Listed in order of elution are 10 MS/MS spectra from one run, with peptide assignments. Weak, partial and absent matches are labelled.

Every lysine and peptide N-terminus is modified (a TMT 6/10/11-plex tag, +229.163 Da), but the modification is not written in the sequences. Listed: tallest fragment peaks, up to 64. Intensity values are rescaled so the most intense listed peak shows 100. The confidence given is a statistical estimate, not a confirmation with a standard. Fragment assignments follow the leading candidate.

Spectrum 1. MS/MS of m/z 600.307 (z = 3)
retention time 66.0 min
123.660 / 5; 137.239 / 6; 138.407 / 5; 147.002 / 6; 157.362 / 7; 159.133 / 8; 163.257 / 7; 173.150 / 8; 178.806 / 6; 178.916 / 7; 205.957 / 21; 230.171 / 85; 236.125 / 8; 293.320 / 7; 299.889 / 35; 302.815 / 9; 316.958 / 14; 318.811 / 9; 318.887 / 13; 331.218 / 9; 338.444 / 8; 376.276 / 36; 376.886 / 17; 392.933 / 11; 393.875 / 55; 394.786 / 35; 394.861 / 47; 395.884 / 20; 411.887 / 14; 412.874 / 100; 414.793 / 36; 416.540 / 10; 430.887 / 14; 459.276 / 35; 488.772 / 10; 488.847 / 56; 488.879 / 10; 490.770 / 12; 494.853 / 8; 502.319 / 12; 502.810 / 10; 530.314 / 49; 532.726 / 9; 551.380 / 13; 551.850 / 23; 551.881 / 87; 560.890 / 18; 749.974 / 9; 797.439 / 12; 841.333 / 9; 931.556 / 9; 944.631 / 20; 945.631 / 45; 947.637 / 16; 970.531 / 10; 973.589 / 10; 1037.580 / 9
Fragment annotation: 230.171 (tag ion); 331.218 (b_1); 376.276 (y_1); 459.276 (b_2); 502.319 (a_3); 530.314 (b_3); 797.439 (b_6-H3PO4)
Peptide: TQAPST(+79.97)PSSEQK
Assignment confidence: about even
Other possibilities: TQAPS(+79.97)TPSSEQK, less likely; TQAPSTPSS(+79.97)EQK, less likely
These differ only in where the modification sits.

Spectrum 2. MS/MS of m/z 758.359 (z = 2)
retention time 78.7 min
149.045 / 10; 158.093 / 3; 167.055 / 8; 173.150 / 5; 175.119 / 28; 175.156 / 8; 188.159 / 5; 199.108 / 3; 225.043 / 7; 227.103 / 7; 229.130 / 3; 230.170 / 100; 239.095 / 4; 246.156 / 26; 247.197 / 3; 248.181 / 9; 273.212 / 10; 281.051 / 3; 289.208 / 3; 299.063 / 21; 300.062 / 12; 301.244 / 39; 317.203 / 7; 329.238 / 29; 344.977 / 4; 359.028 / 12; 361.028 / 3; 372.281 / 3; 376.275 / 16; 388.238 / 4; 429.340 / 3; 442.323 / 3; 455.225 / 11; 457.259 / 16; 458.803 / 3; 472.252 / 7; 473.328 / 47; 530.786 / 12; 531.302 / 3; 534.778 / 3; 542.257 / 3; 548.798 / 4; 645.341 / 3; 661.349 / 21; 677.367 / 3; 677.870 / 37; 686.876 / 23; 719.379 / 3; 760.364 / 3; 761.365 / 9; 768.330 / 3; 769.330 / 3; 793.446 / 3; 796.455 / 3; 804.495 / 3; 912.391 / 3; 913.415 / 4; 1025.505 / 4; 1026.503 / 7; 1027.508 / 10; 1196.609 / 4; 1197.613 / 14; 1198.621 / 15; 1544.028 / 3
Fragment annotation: 158.093 (y_1-NH3); 175.119 (y_1); 229.130 (y_2-NH3); 230.170 (tag ion); 246.156 (y_2); 301.244 (a_1); 329.238 (b_1); 442.323 (b_2); 455.225 (y_4-NH3); 472.252 (y_4); 542.257 (y_5-NH3); 760.364 (y_7)
Peptide: VLS(+79.97)M(+15.99)SNSPEAR
Assignment confidence: highly likely
Other possibilities: none
Molecular formula: C56[13C]4H104N16[15N]O24PS; Bond coverage: 6 of 10

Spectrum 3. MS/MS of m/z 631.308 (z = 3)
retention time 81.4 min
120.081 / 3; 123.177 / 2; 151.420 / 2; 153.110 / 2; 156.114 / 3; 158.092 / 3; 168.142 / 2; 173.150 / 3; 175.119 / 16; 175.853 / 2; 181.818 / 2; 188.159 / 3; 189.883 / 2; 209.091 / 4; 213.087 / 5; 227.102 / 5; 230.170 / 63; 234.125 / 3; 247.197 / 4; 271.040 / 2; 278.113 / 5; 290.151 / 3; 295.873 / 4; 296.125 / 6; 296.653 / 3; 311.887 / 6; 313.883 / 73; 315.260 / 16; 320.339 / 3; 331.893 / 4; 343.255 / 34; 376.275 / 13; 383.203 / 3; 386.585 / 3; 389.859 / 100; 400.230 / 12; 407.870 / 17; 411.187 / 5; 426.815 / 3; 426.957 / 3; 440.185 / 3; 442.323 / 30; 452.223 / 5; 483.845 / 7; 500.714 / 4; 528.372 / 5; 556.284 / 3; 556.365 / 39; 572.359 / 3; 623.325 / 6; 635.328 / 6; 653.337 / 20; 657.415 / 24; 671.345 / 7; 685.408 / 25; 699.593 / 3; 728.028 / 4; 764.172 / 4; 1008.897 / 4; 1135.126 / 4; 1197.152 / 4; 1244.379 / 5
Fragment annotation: 158.092 (y_1-NH3); 175.119 (y_1); 230.170 (tag ion); 315.260 (a_1); 343.255 (b_1); 383.203 (y_3-NH3); 400.230 (y_3); 442.323 (b_2); 528.372 (a_3); 556.284 (y_5-H2O); 556.365 (b_3); 653.337 (y_6-H2O); 657.415 (a_4); 671.345 (y_6); 685.408 (b_4)
Peptide: LVNEPET(+79.97)EPSSPQR
Assignment confidence: about even
Other possibilities: LVNEPETEPSS(+79.97)PQR, less likely; LVNEPETEPS(+79.97)SPQR, less likely
These differ only in where the modification sits.

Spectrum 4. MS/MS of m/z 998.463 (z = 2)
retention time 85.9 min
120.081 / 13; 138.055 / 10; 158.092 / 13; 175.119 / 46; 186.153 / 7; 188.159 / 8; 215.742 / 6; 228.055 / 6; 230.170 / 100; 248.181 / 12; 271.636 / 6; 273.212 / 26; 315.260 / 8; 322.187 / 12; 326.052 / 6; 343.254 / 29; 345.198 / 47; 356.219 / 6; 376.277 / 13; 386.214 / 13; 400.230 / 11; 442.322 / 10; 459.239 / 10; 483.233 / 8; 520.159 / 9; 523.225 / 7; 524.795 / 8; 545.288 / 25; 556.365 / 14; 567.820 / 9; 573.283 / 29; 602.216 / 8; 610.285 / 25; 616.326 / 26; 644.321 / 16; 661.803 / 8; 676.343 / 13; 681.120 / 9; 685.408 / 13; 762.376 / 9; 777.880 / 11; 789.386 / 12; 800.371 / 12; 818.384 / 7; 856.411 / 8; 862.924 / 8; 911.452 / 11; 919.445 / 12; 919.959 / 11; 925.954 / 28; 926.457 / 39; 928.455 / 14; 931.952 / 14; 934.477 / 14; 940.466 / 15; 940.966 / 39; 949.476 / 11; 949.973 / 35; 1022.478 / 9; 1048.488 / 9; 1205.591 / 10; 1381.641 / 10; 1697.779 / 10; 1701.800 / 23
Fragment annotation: 120.081 (immonium F); 158.092 (y_1-NH3); 175.119 (y_1); 230.170 (tag ion); 322.187 (y_2); 345.198 (b_1); 459.239 (b_2); 545.288 (a_3); 573.283 (b_3); 616.326 (a_4); 644.321 (b_4); 676.343 (y_6-H3PO4); 800.371 (b_6-H2O); 818.384 (b_6); 949.476 (p-H3PO4(2+)); 1048.488 (b_8-H2O)
Peptide: DNNASSFTRPTS(+79.97)SFR
Assignment confidence: about even
Other possibilities: DNNASSFTRPTSS(+79.97)FR, less likely; DNNASSFTRPT(+79.97)SSFR, less likely
These differ only in where the modification sits.

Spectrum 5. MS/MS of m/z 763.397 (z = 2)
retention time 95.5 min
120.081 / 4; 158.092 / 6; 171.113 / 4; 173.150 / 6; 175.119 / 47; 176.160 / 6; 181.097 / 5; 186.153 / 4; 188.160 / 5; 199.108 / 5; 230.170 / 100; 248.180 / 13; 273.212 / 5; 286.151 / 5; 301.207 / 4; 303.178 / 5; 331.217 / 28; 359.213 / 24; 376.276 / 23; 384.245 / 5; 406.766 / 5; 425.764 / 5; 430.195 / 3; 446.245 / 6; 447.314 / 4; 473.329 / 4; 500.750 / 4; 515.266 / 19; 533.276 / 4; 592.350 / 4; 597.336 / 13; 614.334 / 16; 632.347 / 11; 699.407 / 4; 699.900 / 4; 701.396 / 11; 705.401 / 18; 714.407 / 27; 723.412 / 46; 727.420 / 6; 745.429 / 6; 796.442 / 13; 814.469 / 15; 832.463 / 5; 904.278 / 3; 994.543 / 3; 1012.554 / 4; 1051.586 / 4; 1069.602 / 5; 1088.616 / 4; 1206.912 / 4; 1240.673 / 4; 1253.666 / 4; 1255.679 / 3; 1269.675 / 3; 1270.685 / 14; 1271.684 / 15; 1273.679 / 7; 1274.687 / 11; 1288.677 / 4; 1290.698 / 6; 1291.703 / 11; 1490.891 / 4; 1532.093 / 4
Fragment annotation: 158.092 (y_1-NH3); 175.119 (y_1); 230.170 (tag ion); 286.151 (y_2-NH3); 303.178 (y_2); 331.217 (a_1); 359.213 (b_1); 446.245 (b_2); 515.266 (b_3-H2O); 533.276 (b_3); 597.336 (y_5-NH3); 614.334 (b_4-H2O); 632.347 (b_4); 714.407 (p-H3PO4(2+)); 727.420 (b_5-H2O); 745.429 (b_5); 1012.554 (b_8-H3PO4); 1069.602 (y_10-H3PO4)
Peptide: ESSVLS(+79.97)PTLQR
Assignment confidence: about even
Other possibilities: ESSVLSPT(+79.97)LQR, less likely; ESS(+79.97)VLSPTLQR, less likely
These differ only in where the modification sits.

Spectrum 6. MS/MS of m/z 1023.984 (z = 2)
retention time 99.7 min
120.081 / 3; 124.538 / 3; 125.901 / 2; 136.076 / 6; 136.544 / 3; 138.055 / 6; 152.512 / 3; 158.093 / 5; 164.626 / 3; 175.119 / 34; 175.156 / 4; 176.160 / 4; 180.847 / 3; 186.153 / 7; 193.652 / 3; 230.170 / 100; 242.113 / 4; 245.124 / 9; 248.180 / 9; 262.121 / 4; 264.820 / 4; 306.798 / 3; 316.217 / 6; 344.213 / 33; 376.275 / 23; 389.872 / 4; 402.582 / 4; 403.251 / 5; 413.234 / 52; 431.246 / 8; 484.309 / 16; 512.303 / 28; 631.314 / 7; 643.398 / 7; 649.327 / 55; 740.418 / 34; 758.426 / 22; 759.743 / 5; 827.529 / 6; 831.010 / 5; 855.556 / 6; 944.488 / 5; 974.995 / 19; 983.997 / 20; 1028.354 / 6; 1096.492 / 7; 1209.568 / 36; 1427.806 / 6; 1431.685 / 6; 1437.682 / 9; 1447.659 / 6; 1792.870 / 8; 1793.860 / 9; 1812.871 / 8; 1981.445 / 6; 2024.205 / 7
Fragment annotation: 158.093 (y_1-NH3); 175.119 (y_1); 230.170 (tag ion); 245.124 (y_2-NH3); 316.217 (a_1); 344.213 (b_1); 413.234 (b_2-H3PO4); 512.303 (b_3-H3PO4); 631.314 (y_6-H2O); 649.327 (y_6); 740.418 (b_5-H3PO4); 974.995 (p-H3PO4(2+)); 1096.492 (y_11); 1209.568 (y_12); 1437.682 (y_14)
Peptide: NS(+79.97)VLDLTSSGDQTSASR
Assignment confidence: highly likely
Other possibilities: none
Molecular formula: C76[13C]4H137N23[15N]O36P; Bond coverage: 6 of 16

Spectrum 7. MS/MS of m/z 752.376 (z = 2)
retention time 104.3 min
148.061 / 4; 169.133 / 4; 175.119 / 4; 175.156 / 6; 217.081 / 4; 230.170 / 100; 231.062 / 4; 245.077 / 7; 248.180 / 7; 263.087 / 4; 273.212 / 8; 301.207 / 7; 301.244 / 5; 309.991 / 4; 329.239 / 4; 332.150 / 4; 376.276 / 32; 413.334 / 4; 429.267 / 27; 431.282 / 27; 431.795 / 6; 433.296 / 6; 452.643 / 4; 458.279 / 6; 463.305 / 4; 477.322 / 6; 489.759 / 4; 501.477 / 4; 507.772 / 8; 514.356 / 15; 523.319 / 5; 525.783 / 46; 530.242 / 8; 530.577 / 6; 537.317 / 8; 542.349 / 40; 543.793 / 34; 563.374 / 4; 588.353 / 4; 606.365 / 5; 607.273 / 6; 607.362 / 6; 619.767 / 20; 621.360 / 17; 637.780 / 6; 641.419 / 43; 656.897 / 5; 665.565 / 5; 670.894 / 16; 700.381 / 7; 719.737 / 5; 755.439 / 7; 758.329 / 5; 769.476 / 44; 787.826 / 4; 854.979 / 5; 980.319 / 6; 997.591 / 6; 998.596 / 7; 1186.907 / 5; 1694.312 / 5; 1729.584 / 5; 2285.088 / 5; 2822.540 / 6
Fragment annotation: 148.061 (y_1); 230.170 (tag ion); 245.077 (y_2-H2O); 263.087 (y_2); 273.212 (a_1); 301.207 (b_1); 429.267 (b_2); 514.356 (a_3); 542.349 (b_3); 641.419 (b_4); 769.476 (b_5); 997.591 (b_7)
Peptide: AQIVQLDEDDE
Assignment confidence: almost certain
Other possibilities: none
Molecular formula: C60[13C]4H103N14[15N]O26; Bond coverage: 8 of 10

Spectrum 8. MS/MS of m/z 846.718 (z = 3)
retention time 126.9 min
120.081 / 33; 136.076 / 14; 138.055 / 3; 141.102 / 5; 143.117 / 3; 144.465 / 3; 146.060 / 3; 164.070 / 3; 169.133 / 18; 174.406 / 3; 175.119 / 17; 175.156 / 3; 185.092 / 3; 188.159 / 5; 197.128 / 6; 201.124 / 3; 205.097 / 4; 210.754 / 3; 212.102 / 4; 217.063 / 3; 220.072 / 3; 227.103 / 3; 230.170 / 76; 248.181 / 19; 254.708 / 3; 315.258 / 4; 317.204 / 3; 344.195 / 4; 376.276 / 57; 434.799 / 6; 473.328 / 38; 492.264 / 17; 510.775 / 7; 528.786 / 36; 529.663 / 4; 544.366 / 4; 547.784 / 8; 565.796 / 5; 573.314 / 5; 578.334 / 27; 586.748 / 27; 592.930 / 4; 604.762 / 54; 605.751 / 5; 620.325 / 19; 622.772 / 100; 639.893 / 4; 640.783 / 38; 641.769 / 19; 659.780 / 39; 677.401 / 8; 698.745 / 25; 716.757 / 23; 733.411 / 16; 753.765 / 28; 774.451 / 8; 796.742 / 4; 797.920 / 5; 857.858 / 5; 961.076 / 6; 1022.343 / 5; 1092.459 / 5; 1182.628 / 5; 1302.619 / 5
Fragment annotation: 120.081 (immonium F); 230.170 (tag ion); 376.276 (y_1); 492.264 (b_2); 578.334 (y_3); 620.325 (b_3); 677.401 (y_4); 733.411 (b_4); 774.451 (y_5)
Peptide: FDQIGDDDS(+79.97)GEFEPVSDK
Assignment confidence: highly likely
Other possibilities: none
Molecular formula: C101[13C]8H163N22[15N]2O43P; Bond coverage: 7 of 17

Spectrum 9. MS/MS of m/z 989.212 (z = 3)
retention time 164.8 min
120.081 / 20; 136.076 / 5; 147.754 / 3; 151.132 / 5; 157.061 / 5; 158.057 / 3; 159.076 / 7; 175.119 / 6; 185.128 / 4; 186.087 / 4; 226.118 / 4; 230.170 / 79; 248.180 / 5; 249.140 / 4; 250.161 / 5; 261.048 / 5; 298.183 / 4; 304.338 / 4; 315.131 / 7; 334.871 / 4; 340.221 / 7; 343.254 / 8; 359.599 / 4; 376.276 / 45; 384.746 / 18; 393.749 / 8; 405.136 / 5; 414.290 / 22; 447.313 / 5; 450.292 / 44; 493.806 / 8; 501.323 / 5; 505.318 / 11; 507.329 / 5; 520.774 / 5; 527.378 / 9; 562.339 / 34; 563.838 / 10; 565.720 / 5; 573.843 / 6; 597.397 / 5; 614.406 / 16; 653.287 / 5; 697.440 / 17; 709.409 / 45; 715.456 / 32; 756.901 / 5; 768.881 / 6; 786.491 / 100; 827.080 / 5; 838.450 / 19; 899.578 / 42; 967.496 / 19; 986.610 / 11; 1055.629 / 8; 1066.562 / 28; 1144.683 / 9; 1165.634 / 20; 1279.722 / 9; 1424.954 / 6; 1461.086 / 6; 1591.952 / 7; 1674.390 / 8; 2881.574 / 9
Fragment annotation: 120.081 (immonium F); 159.076 (internal SA); 185.128 (internal AI); 186.087 (internal GGA); 230.170 (tag ion); 315.131 (internal AEGG); 343.254 (b_1); 376.276 (y_1); 414.290 (b_2); 505.318 (y_2); 527.378 (b_3); 562.339 (y_3); 614.406 (b_4); 697.440 (b_5-H2O); 709.409 (y_4); 715.456 (b_5); 786.491 (b_6); 838.450 (y_5); 899.578 (b_7); 967.496 (y_6); 986.610 (b_8); 1055.629 (b_9-H2O); 1066.562 (y_7); 1144.683 (b_10); 1165.634 (y_8)
Peptide: LAISTALSSAASAEGGAIVVEEFGEK
Assignment confidence: almost certain
Other possibilities: none
Molecular formula: C125[13C]8H219N29[15N]2O44; Bond coverage: 17 of 25

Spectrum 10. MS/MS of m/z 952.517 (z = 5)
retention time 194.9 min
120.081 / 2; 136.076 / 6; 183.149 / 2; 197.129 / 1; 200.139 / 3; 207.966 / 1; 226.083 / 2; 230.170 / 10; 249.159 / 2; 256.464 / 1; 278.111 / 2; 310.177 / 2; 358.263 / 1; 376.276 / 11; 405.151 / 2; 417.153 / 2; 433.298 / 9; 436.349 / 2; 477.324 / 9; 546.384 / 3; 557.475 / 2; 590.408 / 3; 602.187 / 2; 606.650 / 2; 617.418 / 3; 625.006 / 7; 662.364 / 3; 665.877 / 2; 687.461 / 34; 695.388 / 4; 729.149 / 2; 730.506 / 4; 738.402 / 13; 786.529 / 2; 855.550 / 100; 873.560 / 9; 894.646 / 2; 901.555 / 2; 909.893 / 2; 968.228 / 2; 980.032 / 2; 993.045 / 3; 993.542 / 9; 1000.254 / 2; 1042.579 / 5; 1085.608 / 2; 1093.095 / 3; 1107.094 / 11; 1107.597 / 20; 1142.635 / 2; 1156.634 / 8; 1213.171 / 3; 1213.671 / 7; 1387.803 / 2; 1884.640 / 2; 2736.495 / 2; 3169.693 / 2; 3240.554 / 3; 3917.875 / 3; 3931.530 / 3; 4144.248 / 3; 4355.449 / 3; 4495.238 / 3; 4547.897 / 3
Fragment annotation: 120.081 (immonium F); 136.076 (immonium Y); 230.170 (tag ion); 358.263 (y_1-H2O); 376.276 (y_1); 477.324 (y_2); 590.408 (y_3); 662.364 (b_16(3+)); 687.461 (y_4); 695.388 (b_17(3+)); 738.402 (b_18(3+)); 786.529 (y_5); 901.555 (y_6); 993.045 (b_16(2+)); 1042.579 (b_17(2+)); 1107.094 (b_18(2+)); 1107.597 (b_18(2+) iso1); 1156.634 (b_19(2+)); 1213.171 (b_20(2+)); 1213.671 (b_20(2+) iso1)
Peptide: RAQEAVVNGRPFSETLVEVLYNINEQLQTDDVDVPLTK
Assignment confidence: highly likely
Other possibilities: none
Molecular formula: C204[13C]8H343N53[15N]2O68; Bond coverage: 11 of 37

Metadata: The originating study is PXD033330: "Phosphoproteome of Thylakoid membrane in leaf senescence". The sample analysed here came from Arabidopsis thaliana. Conditions of this sample: material: leaf thylakoid membrane; extract: phosphopeptides (Fe3+-NTA IMAC enrichment); fraction: 03. The protease here was trypsin. Acquisition was done on Q Exactive.